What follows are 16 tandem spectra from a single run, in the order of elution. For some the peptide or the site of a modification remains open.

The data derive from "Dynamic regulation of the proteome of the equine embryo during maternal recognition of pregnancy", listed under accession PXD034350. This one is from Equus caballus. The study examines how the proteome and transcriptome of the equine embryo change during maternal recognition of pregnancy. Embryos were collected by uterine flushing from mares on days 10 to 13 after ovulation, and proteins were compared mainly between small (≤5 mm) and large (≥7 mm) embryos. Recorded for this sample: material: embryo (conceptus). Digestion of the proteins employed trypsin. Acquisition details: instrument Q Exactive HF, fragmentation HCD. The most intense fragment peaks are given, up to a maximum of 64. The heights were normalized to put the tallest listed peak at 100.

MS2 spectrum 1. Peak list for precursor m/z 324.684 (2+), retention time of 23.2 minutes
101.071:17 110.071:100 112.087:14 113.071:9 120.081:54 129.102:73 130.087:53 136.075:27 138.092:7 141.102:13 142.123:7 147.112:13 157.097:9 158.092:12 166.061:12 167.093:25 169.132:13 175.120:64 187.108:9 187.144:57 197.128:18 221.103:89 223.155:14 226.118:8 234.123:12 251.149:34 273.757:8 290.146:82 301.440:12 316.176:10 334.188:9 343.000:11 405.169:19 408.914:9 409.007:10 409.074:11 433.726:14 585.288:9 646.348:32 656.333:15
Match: no confident match
Precursor neutral mass: 647.353 Da

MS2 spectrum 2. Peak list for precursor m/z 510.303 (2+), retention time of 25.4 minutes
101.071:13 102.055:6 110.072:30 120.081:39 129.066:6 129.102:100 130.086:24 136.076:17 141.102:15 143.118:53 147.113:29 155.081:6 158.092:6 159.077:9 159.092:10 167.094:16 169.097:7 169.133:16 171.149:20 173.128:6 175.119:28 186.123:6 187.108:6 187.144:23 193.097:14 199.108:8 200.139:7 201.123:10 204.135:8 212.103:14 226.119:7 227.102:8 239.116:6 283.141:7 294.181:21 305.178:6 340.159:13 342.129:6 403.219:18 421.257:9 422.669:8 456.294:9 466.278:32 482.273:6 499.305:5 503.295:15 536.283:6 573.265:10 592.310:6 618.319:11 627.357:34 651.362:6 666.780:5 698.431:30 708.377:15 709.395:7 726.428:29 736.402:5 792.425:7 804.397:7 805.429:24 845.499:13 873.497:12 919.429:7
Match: RLQTQVFK
Match confidence: 65%
Other possibilities: another sequence or form (confidence 35%)
Precursor neutral mass: 1018.591 Da
Peak labels: 129.102: y1-H2O, 120.081: imm. F, 627.357: b5, 698.431: a6, 726.428: b6, 147.113: y1, 130.086: y1-NH3, 294.181: y2, 503.295: y4-H2O, 101.071: imm. Q, 845.499: y7-H2O, 873.497: b7, 709.395: b6-NH3, 305.178: b5-H2O^2+, 482.273: b4-NH3, 499.305: b4

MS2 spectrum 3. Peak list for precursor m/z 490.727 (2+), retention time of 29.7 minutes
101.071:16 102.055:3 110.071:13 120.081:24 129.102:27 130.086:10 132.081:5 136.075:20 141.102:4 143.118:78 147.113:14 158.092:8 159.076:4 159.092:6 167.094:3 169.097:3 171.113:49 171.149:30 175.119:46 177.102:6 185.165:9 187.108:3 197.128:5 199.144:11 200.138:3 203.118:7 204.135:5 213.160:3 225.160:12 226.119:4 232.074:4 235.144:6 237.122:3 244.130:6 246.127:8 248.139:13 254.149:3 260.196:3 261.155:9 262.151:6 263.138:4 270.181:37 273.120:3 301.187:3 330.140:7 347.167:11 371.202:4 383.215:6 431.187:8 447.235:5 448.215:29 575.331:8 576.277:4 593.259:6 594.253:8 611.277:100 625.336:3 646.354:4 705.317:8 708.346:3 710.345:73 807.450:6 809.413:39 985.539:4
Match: no reliable match
Precursor neutral mass: 979.439 Da
A peptide near this m/z would explain some peaks: GIVVYTGDR/2 at m/z 490.26, with 171.113: b2, 175.119: y1, 270.181: b3, 347.167: y3, 448.215: y4, 611.277: y5, 710.345: y6, 809.413: y7

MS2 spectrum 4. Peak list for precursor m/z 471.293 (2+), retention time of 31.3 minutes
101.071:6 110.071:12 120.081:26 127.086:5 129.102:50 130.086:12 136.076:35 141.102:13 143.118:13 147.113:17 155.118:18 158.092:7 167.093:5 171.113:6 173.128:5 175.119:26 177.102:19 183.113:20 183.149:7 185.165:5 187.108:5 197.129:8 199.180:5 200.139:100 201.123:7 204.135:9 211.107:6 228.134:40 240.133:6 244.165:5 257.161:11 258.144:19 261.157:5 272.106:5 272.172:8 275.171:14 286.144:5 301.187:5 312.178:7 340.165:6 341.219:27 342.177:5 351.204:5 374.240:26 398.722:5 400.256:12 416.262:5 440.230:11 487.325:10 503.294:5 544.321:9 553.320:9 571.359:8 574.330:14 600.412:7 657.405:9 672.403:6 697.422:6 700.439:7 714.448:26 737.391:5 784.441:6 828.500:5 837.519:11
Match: NINLIVQK
Match confidence: 90%
Other possibilities: none found
Elemental formula: C42H76N12O12
Precursor neutral mass: 940.571 Da
Order taken from the database: N1-I2
Peak labels: 200.139: a2, 129.102: y1-H2O, 228.134: b2, 341.219: internal INL, 374.240: y3, 714.448: y6, 258.144: y2-NH3, 147.113: y1, 275.171: y2, 130.086: y1-NH3, 257.161: y2-H2O, 487.325: y4, 600.412: y5, 101.071: imm. Q, 211.107: b2-NH3, 697.422: y6-NH3, 342.177: b3, 244.165: y4^2+

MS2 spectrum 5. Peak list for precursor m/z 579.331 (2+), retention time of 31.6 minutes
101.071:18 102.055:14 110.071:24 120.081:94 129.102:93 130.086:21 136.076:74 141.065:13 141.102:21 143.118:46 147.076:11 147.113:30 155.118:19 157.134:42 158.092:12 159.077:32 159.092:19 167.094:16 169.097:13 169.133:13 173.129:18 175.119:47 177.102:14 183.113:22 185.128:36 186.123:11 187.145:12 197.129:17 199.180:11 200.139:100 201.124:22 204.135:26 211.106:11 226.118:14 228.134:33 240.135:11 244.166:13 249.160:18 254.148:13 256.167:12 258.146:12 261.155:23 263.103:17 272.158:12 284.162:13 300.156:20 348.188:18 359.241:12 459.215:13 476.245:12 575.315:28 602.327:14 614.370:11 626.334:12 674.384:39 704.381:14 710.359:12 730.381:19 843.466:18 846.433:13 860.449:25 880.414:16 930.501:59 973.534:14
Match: no reliable match
Precursor neutral mass: 1156.647 Da

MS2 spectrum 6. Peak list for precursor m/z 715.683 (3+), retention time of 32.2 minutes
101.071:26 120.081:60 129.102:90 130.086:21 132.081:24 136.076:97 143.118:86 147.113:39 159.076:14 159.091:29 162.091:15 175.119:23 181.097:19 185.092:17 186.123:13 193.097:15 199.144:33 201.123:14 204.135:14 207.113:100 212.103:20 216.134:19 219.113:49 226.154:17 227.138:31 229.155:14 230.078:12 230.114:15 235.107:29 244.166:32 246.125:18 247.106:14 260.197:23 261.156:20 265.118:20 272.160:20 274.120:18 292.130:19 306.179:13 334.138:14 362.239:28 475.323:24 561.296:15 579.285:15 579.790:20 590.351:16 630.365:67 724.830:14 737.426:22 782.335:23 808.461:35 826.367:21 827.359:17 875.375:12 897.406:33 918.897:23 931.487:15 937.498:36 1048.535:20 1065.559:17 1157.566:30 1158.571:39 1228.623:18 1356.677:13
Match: unassigned
Precursor neutral mass: 2144.027 Da

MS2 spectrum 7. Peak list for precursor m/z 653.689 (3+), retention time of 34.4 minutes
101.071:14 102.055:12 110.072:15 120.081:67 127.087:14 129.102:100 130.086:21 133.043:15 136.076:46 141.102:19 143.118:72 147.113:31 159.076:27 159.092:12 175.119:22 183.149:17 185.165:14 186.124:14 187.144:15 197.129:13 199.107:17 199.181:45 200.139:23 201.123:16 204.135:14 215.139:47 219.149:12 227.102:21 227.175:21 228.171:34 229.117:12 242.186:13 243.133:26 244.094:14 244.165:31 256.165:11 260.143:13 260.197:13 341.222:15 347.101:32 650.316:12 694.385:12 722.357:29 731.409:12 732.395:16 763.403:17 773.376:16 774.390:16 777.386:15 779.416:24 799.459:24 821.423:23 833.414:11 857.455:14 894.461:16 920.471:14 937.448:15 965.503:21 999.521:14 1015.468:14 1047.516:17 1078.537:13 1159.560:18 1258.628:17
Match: GHRIEEVPELPLVVEDK
Match confidence: 60%
Other possibilities: another sequence or form (confidence 40%)
Precursor neutral mass: 1958.045 Da
Peak labels: 129.102: y1-H2O, 147.113: y1, 722.357: b6, 799.459: y7, 821.423: b7, 130.086: y1-NH3, 1047.516: b9, 110.072: imm. H, 102.055: imm. E

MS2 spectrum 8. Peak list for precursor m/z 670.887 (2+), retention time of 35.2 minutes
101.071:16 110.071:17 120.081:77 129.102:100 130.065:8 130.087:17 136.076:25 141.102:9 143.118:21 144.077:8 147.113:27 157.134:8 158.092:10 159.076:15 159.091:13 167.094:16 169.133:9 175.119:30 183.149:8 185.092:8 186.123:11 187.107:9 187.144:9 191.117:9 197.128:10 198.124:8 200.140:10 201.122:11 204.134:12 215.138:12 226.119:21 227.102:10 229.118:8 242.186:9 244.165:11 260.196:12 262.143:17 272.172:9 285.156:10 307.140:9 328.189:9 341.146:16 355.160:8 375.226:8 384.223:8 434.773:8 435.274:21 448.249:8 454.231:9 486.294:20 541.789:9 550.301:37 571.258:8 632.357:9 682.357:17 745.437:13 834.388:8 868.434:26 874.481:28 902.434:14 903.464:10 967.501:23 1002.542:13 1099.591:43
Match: KLPQELC[+57.0215]ALIR
Match confidence: 95%
Other possibilities: none found
Elemental formula: C59H105N17O16S
Protein's organism: Equus caballus
Precursor neutral mass: 1339.759 Da
Order taken from the database: K1-L2, C7-I10
Peak labels: 1099.591: y9, 550.301: y9^2+, 175.119: y1, 874.481: y7, 101.071: imm. Q, 745.437: y6, 1002.542: y8, 158.092: y1-NH3, 242.186: b2, 632.357: y5, 541.789: y9-NH3^2+

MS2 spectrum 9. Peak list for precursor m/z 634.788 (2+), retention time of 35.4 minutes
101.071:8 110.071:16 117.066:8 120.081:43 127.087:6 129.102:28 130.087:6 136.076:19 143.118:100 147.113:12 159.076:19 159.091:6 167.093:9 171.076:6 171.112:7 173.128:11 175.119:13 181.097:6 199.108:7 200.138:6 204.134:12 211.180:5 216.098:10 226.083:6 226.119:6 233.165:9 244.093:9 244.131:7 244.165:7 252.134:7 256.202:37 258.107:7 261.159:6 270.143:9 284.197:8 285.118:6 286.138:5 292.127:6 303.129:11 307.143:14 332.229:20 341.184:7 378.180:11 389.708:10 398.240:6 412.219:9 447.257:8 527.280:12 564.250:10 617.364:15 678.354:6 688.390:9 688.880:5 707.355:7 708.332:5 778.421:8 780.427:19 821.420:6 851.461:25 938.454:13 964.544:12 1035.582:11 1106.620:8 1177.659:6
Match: unidentified
Precursor neutral mass: 1267.561 Da

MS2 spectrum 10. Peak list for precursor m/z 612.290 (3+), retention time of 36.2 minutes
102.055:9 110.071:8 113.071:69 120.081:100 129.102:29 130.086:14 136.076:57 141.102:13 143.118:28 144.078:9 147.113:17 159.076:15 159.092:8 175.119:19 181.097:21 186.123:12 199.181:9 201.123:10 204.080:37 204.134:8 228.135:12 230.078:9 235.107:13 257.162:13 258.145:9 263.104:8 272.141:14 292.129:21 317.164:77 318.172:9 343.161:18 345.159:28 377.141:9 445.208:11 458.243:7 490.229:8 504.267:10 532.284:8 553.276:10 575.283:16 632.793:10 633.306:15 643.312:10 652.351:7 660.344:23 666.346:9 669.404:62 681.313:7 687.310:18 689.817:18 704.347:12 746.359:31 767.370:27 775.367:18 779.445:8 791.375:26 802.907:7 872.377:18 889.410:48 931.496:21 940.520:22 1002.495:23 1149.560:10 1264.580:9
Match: no peptide assigned
Precursor neutral mass: 1833.848 Da

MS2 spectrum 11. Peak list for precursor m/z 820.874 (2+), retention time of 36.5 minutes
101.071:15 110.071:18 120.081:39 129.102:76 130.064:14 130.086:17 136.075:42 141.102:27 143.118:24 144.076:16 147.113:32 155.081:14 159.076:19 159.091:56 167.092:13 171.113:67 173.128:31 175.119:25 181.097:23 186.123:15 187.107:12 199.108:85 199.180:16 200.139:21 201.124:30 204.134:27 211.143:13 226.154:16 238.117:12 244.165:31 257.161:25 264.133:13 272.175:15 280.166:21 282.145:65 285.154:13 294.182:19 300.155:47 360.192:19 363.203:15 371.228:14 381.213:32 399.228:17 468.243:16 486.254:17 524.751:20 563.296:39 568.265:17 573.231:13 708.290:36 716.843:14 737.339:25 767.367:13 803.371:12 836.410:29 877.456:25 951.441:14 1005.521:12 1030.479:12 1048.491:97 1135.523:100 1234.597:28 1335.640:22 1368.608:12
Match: none found
Precursor neutral mass: 1639.733 Da

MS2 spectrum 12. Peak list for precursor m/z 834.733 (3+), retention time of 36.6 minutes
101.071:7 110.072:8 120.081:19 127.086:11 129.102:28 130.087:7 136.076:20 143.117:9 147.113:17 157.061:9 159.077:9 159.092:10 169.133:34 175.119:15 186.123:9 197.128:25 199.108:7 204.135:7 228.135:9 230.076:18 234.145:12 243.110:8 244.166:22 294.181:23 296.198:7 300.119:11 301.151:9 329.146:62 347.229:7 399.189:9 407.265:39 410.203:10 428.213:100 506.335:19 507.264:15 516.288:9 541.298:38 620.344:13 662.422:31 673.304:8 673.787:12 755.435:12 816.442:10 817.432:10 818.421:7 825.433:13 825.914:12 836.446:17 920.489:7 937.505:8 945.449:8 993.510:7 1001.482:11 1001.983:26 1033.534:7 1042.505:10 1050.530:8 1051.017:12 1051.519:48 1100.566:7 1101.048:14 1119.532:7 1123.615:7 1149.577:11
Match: no peptide assigned
Precursor neutral mass: 2501.177 Da
A peptide near this m/z would explain some peaks: SDPVVSYRETVSEESNVLC[+57.0215]LSK/3 at m/z 833.40, with 147.113: y1, 234.145: y2, 300.119: b3, 347.229: y3, 399.189: b4, 620.344: y5, 920.489: y8

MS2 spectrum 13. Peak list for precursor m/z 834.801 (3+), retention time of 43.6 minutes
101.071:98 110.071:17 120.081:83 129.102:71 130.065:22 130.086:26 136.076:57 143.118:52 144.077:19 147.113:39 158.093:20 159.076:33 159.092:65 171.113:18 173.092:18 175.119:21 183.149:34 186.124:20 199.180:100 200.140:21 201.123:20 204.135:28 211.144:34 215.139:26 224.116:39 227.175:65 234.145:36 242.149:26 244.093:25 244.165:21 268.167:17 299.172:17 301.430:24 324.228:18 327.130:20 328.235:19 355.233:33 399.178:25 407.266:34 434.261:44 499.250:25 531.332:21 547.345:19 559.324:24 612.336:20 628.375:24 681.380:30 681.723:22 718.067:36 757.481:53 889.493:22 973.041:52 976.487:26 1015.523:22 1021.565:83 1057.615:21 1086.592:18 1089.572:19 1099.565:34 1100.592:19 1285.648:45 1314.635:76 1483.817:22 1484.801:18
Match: unknown
Precursor neutral mass: 2501.381 Da

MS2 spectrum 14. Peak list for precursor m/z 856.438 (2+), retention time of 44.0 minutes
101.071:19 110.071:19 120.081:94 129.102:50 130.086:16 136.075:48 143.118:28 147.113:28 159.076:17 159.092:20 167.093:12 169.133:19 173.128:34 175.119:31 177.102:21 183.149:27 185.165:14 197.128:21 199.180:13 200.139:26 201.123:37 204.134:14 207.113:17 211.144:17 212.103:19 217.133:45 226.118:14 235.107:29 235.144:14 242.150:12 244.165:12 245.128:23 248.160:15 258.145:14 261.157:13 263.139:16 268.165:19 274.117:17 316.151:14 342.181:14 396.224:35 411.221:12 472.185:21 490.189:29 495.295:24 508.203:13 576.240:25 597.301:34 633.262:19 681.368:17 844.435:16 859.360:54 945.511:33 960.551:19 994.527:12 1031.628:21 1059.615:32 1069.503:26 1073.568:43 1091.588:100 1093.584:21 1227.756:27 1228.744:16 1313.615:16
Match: GSFSEIPGLQVWYTK
Match confidence: 98%
Other possibilities: none found
Elemental formula: C81H118N18O23
Protein's organism: Equus caballus
Precursor neutral mass: 1710.861 Da
Order taken from the database: G1-E5, G8-V11
Peak labels: 1091.588: y9, 120.081: imm. F, 129.102: y1-H2O, 136.075: imm. Y, 1073.568: y9-H2O, 396.224: internal PGLQ, 597.301: y4, 490.189: b5-H2O, 147.113: y1, 495.295: internal PGLQV, 159.092: imm. W, 101.071: imm. Q, 268.165: internal IPG, 274.117: b3-H2O, 681.368: internal PGLQVW, 130.086: y1-NH3, 248.160: y2, 508.203: b5, 411.221: y3, 994.527: y8

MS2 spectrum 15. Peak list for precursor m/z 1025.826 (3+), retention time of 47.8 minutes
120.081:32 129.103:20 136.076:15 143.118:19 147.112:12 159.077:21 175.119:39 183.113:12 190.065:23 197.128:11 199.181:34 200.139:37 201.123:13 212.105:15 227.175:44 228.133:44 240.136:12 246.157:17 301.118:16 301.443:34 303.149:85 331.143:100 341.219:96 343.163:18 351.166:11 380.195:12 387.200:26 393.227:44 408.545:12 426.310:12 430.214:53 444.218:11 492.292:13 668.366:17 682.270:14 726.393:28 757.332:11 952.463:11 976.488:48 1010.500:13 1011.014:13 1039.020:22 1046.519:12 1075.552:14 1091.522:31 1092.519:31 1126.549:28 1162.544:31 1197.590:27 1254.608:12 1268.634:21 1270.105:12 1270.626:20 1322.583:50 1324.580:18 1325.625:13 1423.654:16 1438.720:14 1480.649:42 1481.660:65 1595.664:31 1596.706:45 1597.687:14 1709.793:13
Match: none found
Precursor neutral mass: 3074.456 Da

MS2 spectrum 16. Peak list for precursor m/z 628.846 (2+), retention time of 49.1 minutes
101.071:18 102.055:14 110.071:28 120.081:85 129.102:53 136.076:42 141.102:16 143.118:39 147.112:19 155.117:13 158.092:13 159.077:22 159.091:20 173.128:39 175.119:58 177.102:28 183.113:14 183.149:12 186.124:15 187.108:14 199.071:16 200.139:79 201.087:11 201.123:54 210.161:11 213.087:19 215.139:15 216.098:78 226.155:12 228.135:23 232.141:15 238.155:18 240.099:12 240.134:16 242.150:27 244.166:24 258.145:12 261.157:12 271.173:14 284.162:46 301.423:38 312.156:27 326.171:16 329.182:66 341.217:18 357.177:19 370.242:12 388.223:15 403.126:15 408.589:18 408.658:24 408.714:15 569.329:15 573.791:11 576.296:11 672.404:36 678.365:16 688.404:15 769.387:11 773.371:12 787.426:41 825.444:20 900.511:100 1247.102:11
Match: no confident match
Precursor neutral mass: 1255.677 Da